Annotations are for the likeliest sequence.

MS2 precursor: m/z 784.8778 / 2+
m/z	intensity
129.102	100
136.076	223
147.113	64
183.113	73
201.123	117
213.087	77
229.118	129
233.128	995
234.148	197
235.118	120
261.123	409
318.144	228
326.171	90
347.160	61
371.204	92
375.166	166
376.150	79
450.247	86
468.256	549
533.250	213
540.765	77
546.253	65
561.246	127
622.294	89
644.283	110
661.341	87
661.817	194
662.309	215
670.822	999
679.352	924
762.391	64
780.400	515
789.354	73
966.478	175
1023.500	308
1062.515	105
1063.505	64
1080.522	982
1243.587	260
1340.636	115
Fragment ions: y12^2 670.822; int PY-CO 233.128; y10 1080.522; y6 679.352; y4 468.256; y7 780.400; int PY 261.123; y9 1023.500; y11 1243.587; int PYG 318.144; imm(Y) 136.076; y12-NH3^2 662.309; int PNPHS 533.250; y2 234.148; y12-H2O^2 661.817; y8 966.478; int PYGG 375.166; b2 229.118; int PYGGW 561.246; int PH 235.118; a2 201.123; y12 1340.636; y10-H2O 1062.515; y1-H2O 129.102; y3 371.204; b3 326.171; y11^2 622.294; y6-H2O 661.341; y4-H2O 450.247; int DPY 376.150; int DP 213.087; y10^2 540.765; b7 789.354; b5 546.253; y7-H2O 762.391; y1 147.113; y10-NH3 1063.505
Candidate peptides: {"LDPYGGWTPNPHSK": "99%"}
Elemental formula: C72H101N19O21
Calculated monoisotopic mass: 1567.7419 Da
Share of listed intensity explained: 97%
Cleavages seen: 11 of 13
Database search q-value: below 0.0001
Residues the ladder does not order: L1-D2, P9-N10

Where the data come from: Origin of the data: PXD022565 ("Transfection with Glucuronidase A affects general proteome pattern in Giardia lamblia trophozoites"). Sample organism: Giardia duodenalis assemblage B. Sample details: strain: WBC6; material: trophozoites; genotype: wild type (untransfected); medium: modified TYI-S-33. Cleaved with trypsin. Tandem mass spectra were obtained on Q Exactive HF by means of HCD fragmentation.